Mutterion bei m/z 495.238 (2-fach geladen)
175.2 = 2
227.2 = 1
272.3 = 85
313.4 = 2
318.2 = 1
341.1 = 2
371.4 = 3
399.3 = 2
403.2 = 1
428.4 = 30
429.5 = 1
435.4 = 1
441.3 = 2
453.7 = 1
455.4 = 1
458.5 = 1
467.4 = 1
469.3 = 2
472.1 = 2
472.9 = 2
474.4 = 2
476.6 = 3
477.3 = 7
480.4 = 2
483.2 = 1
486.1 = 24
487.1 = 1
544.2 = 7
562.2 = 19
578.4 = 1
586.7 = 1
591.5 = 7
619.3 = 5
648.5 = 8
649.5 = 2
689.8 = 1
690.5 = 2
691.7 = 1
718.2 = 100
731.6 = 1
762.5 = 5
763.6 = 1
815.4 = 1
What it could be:
1. [-17.0265]-QADTYGVPR 99%
Formula: C43H64N12O15 | Calculated monoisotopic mass: 988.4614 Da | Explained intensity: 82% | Cleavages seen: 4 of 8 | Protein match: Elongation factor G (fusA, A0A1M5ZRX4) | Residues: 135-143 | Species: Butyrivibrio fibrisolvens | Observed mass: 988.461 Da
What each peak is: 272.3 = y2, 371.4 = y3, 428.4 = y4, 591.5 = y5, 399.3 = b4, 562.2 = b5, 619.3 = b6, 718.2 = b7, 544.2 = b5-H2O, 486.1 = precursor-H2O++, 429.5 = y4 iso1

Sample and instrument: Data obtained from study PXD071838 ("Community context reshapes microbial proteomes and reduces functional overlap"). Protease used: trypsin. The spectra were recorded with CID fragmentation. Fragments were measured at unit resolution, so match them within 0.5 m/z.